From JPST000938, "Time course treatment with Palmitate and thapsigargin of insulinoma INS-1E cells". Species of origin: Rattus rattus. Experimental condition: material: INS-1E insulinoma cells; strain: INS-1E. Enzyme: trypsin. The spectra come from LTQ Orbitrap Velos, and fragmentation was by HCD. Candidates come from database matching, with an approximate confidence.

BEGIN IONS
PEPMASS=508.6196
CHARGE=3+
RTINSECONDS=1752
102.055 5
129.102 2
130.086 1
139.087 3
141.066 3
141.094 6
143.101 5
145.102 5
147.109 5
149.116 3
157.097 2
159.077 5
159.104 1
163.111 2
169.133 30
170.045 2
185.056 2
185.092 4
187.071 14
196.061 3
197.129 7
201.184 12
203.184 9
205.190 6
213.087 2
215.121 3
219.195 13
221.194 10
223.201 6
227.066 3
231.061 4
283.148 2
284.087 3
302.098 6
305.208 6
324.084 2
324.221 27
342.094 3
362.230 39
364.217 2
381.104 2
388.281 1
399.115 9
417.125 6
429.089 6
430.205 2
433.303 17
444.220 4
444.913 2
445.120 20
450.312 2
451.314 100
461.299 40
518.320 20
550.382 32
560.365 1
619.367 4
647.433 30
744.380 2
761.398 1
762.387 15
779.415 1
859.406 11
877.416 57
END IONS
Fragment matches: y1+ (451.314) | b6+ (877.416) | b2+ (461.299) | b1+ (362.230) | y2+ (550.382) | y3+ (647.433) | PV-CO internal (169.133) | y3++ (324.221) | b3+ (518.320) | a2+ (433.303) | b5+ (762.387) | GE internal (187.071) | b6-H2O+ (859.406) | PV internal (197.129) | GED internal (302.098) | GEDD internal (417.125) | cleaved tag (305.208) | GE-CO internal (159.077) | imm E (102.055) | DD internal (231.061) | DP-CO internal (185.092) | GED-H2O internal (284.087) | VG-CO internal (129.102) | DP internal (213.087) | VG internal (157.097) | b5-H2O+ (744.380)
Candidate: [iTRAQ8plex]-GVGEDDPVK[iTRAQ8plex] [99%]
Monoisotopic mass: 1522.8452 Da; Bond coverage: 7 of 8; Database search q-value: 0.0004; Protein: Inhibitor of Bruton tyrosine kinase (Ibtk, A0A8I5ZUJ7); Observed mass: 1522.837 Da; Order taken from the database: E4-D5